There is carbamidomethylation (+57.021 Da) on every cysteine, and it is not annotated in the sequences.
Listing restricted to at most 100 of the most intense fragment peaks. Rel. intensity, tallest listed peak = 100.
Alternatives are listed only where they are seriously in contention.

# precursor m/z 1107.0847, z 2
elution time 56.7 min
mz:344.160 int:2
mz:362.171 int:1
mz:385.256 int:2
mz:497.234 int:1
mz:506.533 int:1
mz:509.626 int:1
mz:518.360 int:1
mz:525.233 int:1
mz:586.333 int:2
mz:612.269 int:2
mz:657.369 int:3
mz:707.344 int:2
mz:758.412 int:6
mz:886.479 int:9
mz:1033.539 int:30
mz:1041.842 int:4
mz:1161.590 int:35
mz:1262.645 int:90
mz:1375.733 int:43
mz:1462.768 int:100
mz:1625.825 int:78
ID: ILPTYYSLTQFQTASNPLR
Assignment confidence: high
Other possibilities: none
Modifications: none; Elemental formula: C102H157N25O30; Matched intensity: 97%; Backbone bonds with an ion: 11 of 18; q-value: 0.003; Termini: one end was not made by the enzyme; Stretches of unproven order: I1-Y5, S15-N16, P17-R19
Ions assigned:
| m/z | ion |
|---|---|
| 344.160 | internal PTY-H2O |
| 362.171 | internal PTY |
| 385.256 | y3+ |
| 525.233 | internal PTYY |
| 586.333 | y5+ |
| 612.269 | internal PTYYS |
| 657.369 | y6+ |
| 758.412 | y7+ |
| 886.479 | y8+ |
| 1033.539 | y9+ |
| 1161.590 | y10+ |
| 1262.645 | y11+ |
| 1375.733 | y12+ |
| 1462.768 | y13+ |
| 1625.825 | y14+ |

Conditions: The sample was digested using trypsin. Which instrument? Q Exactive.